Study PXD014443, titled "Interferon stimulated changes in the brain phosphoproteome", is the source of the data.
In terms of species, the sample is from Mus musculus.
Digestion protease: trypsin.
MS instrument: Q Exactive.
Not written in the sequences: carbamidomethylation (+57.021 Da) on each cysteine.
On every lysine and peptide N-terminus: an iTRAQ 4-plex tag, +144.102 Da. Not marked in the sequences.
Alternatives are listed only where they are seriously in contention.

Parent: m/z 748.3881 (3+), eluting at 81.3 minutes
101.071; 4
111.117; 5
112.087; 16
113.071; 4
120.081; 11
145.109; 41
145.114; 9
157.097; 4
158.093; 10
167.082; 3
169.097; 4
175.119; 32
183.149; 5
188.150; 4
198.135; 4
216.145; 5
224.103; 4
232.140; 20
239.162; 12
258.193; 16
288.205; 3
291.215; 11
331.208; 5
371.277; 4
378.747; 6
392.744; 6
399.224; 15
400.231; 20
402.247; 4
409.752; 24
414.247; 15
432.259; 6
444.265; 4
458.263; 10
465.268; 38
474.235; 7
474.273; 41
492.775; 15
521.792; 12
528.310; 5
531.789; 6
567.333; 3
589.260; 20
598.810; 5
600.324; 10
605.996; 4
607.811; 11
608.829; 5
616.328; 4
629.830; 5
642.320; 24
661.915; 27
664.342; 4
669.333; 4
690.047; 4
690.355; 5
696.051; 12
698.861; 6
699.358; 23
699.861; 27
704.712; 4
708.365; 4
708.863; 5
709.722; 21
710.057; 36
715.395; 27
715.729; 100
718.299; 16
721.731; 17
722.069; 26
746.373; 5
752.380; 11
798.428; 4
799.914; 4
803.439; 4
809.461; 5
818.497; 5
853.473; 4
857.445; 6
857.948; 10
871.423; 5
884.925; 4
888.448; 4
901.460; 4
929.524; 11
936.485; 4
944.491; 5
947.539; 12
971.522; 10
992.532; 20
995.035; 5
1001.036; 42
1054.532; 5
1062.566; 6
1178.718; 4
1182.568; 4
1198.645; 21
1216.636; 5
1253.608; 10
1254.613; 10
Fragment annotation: y1 175.119; y2 232.140; y3 331.208; y6 818.497; y6++ 409.752; y7 947.539; y7++ 474.273; y8 1062.566; y8++ 531.789; b1 258.193; b2 371.277; b5++ 392.744; b6++ 458.263; y1-NH3 158.093; y7-H2O 929.524; y7-H2O++ 465.268; y15-H3PO4++ 944.491; b7-H3PO4++ 492.775; b9-H3PO4 1198.645; b10-H3PO4++ 664.342; prec-H3PO4+++ 715.729; Imm-Q 101.071; Imm-R-NH3 112.087; whole tag 145.109
Best candidate: LIQREMS(ph)VDESKQVGR
Estimated confidence: 0.99
Alternatives: -
Precursor error: +1.8 ppm | Matched intensity: 39% | Bonds covered: 10 of 15 | Taxon: Mus musculus | Order not fixed by the main ion series: Q3-E5, S7-V8, S11-Q13